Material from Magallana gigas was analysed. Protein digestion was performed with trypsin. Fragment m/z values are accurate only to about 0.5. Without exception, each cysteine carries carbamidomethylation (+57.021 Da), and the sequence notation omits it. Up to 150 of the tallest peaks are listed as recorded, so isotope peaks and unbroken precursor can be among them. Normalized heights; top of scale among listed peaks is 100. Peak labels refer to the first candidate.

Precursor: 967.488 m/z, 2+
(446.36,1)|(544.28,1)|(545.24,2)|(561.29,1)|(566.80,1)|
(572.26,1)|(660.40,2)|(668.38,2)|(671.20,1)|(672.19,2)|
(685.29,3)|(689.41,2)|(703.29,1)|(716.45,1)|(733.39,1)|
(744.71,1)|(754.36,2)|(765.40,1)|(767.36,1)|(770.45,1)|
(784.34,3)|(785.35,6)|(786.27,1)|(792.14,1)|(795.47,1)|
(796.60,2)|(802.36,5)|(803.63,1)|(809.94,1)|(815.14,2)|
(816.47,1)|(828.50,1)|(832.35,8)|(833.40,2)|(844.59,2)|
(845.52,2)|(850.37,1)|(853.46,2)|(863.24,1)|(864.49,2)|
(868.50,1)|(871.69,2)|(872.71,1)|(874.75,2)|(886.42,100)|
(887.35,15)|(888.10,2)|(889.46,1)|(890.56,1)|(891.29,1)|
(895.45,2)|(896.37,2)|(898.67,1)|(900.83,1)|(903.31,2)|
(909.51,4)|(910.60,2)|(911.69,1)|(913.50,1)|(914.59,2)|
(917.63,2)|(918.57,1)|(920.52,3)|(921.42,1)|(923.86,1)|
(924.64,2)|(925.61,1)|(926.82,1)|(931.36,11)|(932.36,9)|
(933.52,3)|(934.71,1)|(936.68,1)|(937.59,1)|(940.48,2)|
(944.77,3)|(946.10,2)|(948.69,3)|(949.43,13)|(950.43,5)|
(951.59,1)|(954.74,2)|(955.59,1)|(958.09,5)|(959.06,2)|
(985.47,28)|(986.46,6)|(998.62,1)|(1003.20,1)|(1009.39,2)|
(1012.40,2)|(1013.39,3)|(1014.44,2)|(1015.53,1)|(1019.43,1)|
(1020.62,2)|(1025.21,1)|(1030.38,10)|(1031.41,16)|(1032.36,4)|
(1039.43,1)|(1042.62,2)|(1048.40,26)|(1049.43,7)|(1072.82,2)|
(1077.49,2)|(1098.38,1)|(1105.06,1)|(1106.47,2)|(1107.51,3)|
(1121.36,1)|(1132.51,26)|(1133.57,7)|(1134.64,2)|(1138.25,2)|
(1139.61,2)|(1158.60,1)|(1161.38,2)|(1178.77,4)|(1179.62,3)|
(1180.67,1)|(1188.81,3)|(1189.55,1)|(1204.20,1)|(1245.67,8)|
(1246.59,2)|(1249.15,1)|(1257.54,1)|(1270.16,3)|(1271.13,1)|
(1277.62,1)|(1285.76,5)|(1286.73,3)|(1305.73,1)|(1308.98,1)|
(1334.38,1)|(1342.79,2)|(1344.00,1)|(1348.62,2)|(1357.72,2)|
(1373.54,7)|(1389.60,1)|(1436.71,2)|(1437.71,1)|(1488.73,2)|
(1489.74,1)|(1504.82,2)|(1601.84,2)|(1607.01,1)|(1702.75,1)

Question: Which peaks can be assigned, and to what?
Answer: 886.42 y8, 985.47 y9, 1132.51 y10, 1245.67 y11, 802.36 b7, 949.43 b8, 1048.40 b9, 1488.73 b13, 784.34 b7-H2O, 785.35 b7-NH3, 931.36 b8-H2O, 1030.38 b9-H2O, 1031.41 b9-NH3, 786.27 b7-NH3 M+1, 887.35 y8 M+1, 950.43 b8 M+1, 986.46 y9 M+1, 1032.36 b9-NH3 M+1, 1049.43 b9 M+1, 1133.57 y10 M+1, 1489.74 b13 M+1

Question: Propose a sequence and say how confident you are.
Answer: VSENMQLFVPEDVLTGR
Est. probability: 99%
Not ruled out: n/a

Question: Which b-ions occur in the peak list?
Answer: b7, b8, b9 and b13.

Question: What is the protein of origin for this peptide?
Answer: Nardilysin (A0A8W8J0G1), residues 426 to 442; the same sequence is also encoded elsewhere (other genes: 1).